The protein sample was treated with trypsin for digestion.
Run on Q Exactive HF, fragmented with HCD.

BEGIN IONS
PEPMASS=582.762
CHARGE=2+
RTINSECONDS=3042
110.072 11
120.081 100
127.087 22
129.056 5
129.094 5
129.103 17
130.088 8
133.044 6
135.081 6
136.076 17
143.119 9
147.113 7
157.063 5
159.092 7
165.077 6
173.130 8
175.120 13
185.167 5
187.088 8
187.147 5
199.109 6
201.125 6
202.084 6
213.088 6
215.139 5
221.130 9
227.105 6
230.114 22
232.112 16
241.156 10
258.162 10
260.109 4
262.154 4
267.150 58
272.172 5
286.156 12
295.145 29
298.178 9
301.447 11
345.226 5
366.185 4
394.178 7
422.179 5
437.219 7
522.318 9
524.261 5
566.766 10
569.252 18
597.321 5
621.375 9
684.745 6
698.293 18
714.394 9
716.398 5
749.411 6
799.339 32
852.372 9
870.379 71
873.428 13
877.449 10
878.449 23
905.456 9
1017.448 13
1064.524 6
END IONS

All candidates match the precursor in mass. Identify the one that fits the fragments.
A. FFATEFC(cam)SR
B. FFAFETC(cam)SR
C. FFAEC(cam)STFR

It is A, FFATEFC(cam)SR. Matches among the b and y ions: 10 for A, 8 for B and 6 for C.

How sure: confident, 99%
What each peak is:
* 120.081 = imm(F)
* 870.379 = y7
* 267.150 = a2
* 799.339 = y6
* 295.145 = b2
* 698.293 = y5
* 569.252 = y4
* 175.120 = y1
* 1017.448 = y8
* 852.372 = y7-H2O
* 133.044 = imm(C(cam))
* 422.179 = y3
* 262.154 = y2
* 366.185 = b3